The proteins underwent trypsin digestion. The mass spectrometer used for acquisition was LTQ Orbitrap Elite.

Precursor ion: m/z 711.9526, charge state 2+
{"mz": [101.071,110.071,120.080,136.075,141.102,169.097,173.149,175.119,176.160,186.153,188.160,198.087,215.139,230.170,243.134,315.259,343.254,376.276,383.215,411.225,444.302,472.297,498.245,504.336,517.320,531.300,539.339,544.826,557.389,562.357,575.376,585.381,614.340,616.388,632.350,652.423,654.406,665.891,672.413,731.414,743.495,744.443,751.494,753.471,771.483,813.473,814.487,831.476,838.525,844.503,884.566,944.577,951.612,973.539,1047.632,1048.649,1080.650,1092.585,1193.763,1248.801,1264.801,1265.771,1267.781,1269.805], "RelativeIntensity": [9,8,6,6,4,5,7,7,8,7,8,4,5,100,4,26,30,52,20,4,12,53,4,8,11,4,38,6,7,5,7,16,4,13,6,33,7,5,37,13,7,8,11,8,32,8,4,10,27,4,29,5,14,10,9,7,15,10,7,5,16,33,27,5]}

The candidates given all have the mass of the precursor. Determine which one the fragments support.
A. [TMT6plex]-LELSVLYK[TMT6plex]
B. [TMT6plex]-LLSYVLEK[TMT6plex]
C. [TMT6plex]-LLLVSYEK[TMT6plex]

A, namely [TMT6plex]-LELSVLYK[TMT6plex].

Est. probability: 99%
Interpreted peaks:
230.17 → whole tag
472.30 → b2
376.28 → y1
539.34 → y2
672.41 → b4
652.42 → y3
771.48 → b5
343.25 → b1
884.57 → b6
838.53 → y5
315.26 → a1
585.38 → b3
1080.65 → y7
951.61 → y6
444.30 → a2
751.49 → y4
1047.63 → b7
753.47 → b5-H2O
654.41 → b4-H2O
557.39 → a3
136.08 → imm(Y)
215.14 → int. EL-CO
243.13 → int. EL